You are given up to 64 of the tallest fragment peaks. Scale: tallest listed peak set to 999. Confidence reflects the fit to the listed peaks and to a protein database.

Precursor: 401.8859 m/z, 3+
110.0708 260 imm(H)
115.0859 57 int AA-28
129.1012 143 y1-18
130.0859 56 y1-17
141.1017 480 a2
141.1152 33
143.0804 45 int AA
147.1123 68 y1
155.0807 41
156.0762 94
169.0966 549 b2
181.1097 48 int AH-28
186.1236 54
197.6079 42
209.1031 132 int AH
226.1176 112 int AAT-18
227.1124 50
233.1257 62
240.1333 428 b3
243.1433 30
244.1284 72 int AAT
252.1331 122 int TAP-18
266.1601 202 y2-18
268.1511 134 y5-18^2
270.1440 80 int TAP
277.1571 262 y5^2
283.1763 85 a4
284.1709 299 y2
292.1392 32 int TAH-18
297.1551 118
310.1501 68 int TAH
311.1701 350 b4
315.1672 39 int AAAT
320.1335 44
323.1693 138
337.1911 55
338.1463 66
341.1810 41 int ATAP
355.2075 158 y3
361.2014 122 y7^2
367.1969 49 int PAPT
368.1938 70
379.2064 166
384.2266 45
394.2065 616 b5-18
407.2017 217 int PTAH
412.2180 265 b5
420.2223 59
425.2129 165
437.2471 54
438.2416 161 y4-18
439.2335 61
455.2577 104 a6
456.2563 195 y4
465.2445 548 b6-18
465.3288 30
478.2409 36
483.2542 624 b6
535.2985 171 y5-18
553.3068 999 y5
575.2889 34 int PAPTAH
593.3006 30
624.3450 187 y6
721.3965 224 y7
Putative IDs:
1) PAAATAPAPTAHK (confidence 99%)
Molecular formula: C53H86N16O16
Monoisotopic mass: 1202.6408 Da
Cleavages seen: 11 of 12
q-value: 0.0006
Observed mass: 1202.636 Da
Peptide ends: one end was not made by the enzyme

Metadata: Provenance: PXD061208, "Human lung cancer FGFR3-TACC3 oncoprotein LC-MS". Origin (species): Homo sapiens. Sample details: strain: A549; material: cell lysate immunoprecipitate; genotype: FGFR3 overexpression; extract: anti-FLAG immunoprecipitation. Peptides were generated by digestion with trypsin. The peptide ions were fragmented by HCD; the mass spectrometer was Orbitrap Exploris 480.